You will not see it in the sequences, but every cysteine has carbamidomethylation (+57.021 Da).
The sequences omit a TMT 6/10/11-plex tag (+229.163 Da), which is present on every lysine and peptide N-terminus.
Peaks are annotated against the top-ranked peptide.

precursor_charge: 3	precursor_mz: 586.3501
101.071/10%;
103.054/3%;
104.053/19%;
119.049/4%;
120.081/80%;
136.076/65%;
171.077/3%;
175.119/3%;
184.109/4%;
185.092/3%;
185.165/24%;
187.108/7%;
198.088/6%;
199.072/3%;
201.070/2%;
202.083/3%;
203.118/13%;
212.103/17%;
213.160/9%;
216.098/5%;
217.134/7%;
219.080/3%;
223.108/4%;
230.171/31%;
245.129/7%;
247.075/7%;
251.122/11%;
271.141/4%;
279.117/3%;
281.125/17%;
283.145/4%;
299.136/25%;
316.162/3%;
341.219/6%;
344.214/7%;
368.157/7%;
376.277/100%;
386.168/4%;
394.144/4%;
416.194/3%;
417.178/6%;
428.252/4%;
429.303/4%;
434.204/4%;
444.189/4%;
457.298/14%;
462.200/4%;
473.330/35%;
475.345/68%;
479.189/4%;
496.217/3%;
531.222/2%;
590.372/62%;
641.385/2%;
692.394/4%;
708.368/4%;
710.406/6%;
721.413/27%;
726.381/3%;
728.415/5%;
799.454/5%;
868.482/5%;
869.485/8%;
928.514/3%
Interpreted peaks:
y1 +K 376.277
y2 +P 473.330
b1 +N 344.214
b2 +L 457.298
b4 +PS 641.385
b5 +S 728.415
b6 +A 799.454
b5-H2O 710.406
a2 429.303
Imm-Q 101.071
Imm-F 120.081
cleaved tag 230.171
First choice: NLPSSAQPFIPK (confidence 99%)
Chemical formula: C76[13C]8H135N17[15N]2O21; Precursor error: -0.2 ppm; Intensity explained: 36%; Protein: Regulation of nuclear pre-mRNA domain-containing protein 2 (RPRD2, Q5VT52); Order taken from the database: P3-S4, Q7-I10

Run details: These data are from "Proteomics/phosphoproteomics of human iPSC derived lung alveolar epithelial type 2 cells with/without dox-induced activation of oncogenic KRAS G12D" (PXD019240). Source species: Homo sapiens. Sample conditions: strain: iPSC line with NKX2-1 GFP and SFTPC tdTomato reporters; material: iPSC-derived alveolar epithelial type 2 cells; genotype: doxycycline-inducible KRAS G12D in AAVS1; extract: whole proteome; tmt mix: doxycycline vs vehicle. The enzyme used for digestion was trypsin. The peptides were measured on Q Exactive HF-X. The software merged each recognised isotope cluster into one peak at charge 1.